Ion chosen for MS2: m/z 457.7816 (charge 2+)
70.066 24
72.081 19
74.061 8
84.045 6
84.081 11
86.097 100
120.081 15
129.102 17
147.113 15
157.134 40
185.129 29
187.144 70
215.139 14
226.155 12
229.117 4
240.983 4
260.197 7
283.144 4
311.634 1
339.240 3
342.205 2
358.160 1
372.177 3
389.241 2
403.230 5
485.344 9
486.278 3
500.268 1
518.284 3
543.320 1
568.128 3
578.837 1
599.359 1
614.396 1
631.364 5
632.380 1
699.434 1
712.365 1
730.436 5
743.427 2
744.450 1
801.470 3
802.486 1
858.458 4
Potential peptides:
* LAVLEEIK	99%
Theoretical neutral mass: 913.5484 Da
Precursor mass error: +0.2 ppm
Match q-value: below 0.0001
Protein: Processing of 1, ribonuclease P/MRP family, (S. cerevisiae) (Pop1, Q8K205)
Position in protein: 337-344
Neutral mass: 913.549 Da
Order not fixed by the main ion series: none
Identified fragments:
- L/I immonium, 86.097
- a2, 157.134
- b2, 185.129
- V immonium, 72.081
- y1-18, 129.102
- y1, 147.113
- K-17 immonium, 84.081
- y2, 260.197
- E-18 immonium, 84.045
- y6, 730.436
- y5, 631.364
- y7, 801.470
- y4, 518.284
- int. LEE, 372.177
- int. VLE, 342.205
- y3, 389.241
- y4-18, 500.268

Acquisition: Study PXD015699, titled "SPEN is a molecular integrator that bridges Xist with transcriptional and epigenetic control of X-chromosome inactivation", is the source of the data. The sample derives from Mus musculus. Recorded for this sample: material: nuclear extract; extract: GFP-trap immunoprecipitate. The protease used was trypsin. For these measurements the instrument was Q Exactive HF-X and fragmentation was done by HCD.